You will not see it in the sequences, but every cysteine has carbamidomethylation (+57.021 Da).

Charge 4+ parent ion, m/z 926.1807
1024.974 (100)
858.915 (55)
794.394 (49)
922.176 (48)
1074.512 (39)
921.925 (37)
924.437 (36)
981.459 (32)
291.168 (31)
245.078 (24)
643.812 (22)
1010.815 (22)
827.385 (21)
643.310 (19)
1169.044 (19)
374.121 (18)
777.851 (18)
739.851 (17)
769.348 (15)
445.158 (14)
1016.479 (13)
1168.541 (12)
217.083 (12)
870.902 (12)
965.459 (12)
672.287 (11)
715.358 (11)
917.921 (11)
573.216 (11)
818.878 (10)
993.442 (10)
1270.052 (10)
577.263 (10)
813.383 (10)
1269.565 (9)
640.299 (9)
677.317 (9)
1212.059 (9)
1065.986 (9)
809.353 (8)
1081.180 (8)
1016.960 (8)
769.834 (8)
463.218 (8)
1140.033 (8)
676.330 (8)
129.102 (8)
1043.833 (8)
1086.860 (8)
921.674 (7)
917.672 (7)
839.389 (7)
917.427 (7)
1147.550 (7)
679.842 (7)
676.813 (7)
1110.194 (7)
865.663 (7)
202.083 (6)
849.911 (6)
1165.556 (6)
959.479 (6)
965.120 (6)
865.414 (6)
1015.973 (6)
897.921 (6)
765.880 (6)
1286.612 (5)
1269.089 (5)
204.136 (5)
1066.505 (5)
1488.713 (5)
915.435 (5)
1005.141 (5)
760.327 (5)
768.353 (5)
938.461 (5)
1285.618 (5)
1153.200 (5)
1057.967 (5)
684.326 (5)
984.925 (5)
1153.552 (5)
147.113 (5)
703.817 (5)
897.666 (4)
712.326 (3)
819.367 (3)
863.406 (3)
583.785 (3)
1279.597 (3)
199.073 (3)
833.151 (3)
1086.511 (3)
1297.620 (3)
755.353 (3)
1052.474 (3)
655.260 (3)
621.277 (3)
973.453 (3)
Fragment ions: [(147.113, "y1"), (204.136, "y2"), (291.168, "y3"), (463.218, "y5"), (577.263, "y6"), (676.330, "y7"), (959.479, "y10"), (679.842, "y14(2+)"), (715.358, "y15(2+)"), (765.880, "y16(2+)"), (794.394, "y17(2+)"), (858.915, "y18(2+)"), (924.437, "y19(2+)"), (981.459, "y20(2+)"), (1024.974, "y21(2+)"), (1074.512, "y22(2+)"), (1140.033, "y23(2+)"), (1168.541, "y24(2+)"), (1212.059, "y25(2+)"), (1269.089, "y26(2+)"), (965.120, "y29(3+)"), (1010.815, "y30(3+)"), (1043.833, "y31(3+)"), (1086.511, "y32(3+)"), (1110.194, "y33(3+)"), (1153.200, "y34(3+)"), (245.078, "b2"), (374.121, "b3"), (445.158, "b4"), (573.216, "b5"), (672.287, "b6"), (809.353, "b7"), (1052.474, "b9"), (1165.556, "b10"), (1279.597, "b11"), (640.299, "b11(2+)"), (712.326, "b13(2+)"), (777.851, "b14(2+)"), (827.385, "b15(2+)"), (870.902, "b16(2+)"), (993.442, "b18(2+)"), (1057.967, "b19(2+)"), (129.102, "y1-H2O"), (849.911, "y18-H2O(2+)"), (915.435, "y19-H2O(2+)"), (1015.973, "y21-H2O(2+)"), (1065.986, "y22-NH3(2+)"), (655.260, "b6-NH3"), (1147.550, "b10-H2O"), (703.817, "b13-NH3(2+)"), (818.878, "b15-NH3(2+)"), (984.925, "b18-NH3(2+)"), (217.083, "a2"), (921.674, "prec-H2O(4+)"), (921.925, "prec-NH3(4+)"), (202.083, "NS internal"), (922.176, "prec-NH3(4+) 13C"), (965.459, "y29(3+) 13C"), (1016.479, "y21-H2O(2+) 13C"), (1169.044, "y24(2+) 13C")]
What it could be: {"N[Deamidated]EEAQVHDKLNSGMVSNMEGTAGGERPSVVNGDSGK": "secure, 99%"}
Modifications: deamidation on N1; Formula: C148H241N47O60S2; Error: +6.6 ppm; Share of listed intensity explained: 76%; Bond coverage: 27 of 35; Protein: tRNA-splicing endonuclease subunit Sen2 (TSEN2, Q8NCE0); Position in protein: 144-179; Protein's organism: Homo sapiens; Measured neutral mass: 3700.694 Da

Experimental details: Biological source: Homo sapiens. Digestion: trypsin. The method of fragmentation was HCD.